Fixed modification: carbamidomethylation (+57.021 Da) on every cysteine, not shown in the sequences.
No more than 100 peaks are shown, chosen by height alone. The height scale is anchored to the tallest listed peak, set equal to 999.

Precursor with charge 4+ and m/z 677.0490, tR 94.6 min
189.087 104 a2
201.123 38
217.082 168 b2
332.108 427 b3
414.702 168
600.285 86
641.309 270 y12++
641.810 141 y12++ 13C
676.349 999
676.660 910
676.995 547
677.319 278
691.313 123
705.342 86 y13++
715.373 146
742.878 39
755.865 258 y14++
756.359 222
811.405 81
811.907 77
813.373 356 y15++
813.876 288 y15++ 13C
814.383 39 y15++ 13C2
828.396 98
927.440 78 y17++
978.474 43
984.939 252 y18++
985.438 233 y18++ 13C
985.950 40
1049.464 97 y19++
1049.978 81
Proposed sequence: SEDLYEDDLDTQGSSGPRHPMAER
Match confidence: highly likely
Alternatives: none
Modified residues: none; Formula: C110H169N33O45S; Calculated mass: 2704.1671 Da; Error: -0.1 ppm; Backbone bonds with an ion: 9 of 23; Source protein: Ribonuclease T (rnt, A5VZH7); Order not shown by the fragments: S1-E2, L4-Y5, D8-L9, G13-R24

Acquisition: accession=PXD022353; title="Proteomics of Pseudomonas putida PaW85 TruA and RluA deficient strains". Material from Pseudomonas putida KT2440 was analysed. Sample details: strain: PaW85 (KT2440 isogenic); material: whole cells; genotype: wild type; medium: M9 glucose + casamino acids; time: mid-log phase. Protease used: trypsin. The experiment used LTQ Orbitrap XL as its mass spectrometer.